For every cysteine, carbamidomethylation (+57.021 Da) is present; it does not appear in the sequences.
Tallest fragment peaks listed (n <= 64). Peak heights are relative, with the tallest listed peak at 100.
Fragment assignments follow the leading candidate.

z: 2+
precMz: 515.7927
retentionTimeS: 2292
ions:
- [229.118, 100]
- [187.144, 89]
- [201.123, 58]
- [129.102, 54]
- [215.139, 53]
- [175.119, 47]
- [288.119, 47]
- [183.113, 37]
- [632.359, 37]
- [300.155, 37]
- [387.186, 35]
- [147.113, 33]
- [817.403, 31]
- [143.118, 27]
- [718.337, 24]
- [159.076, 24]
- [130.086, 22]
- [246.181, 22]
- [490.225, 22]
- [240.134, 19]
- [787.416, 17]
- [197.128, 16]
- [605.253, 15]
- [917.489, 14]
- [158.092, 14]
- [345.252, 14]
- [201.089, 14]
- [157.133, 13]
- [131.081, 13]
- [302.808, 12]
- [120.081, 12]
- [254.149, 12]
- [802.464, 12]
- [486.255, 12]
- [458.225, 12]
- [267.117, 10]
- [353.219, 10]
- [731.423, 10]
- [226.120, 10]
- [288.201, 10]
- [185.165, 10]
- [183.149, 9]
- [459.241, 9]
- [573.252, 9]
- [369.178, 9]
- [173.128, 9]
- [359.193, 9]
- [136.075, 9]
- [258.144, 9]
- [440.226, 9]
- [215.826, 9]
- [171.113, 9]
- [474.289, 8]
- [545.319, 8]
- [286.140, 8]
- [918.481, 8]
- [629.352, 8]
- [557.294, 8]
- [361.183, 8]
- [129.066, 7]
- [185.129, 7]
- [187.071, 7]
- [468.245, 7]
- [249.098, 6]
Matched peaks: 129.10 y1-H2O, 130.09 y1-NH3, 147.11 y1, 201.12 a2, 229.12 b2, 240.13 int. AVS-H2O, 246.18 y2, 258.14 int. AVS, 286.14 int. DAV, 288.12 int. SAE, 300.16 b3, 345.25 y3, 387.19 int. VSAE, 468.25 b5-H2O, 474.29 y4, 486.26 b5, 557.29 b6, 632.36 y6, 731.42 y7, 802.46 y8, 917.49 y9
Peptide: LDAVSAEVVK (prob. 0.99)
PTMs: none
Chemical formula: C45H79N11O16
Monoisotopic mass: 1029.5706 Da
Mass error: +0.2 ppm
Bond coverage: 9 of 9
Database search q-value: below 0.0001
Species: Proteus mirabilis
Likely co-fragmented peptide: TLVLDEADR/2 at m/z 516.27, with 175.12 y1, 215.14 b2, 361.18 y3, 490.23 y4, 605.25 y5, 718.34 y6, 817.40 y7

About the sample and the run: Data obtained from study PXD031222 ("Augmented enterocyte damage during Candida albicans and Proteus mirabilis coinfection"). Species in the dataset: Candida albicans and Proteus mirabilis HI4320. Conditions of this sample: strain: HI4320; medium: KBM cell culture medium; treatment: none (unconditioned medium); time: 5 h. Protein cleavage by trypsin. The instrument used was Q Exactive HF.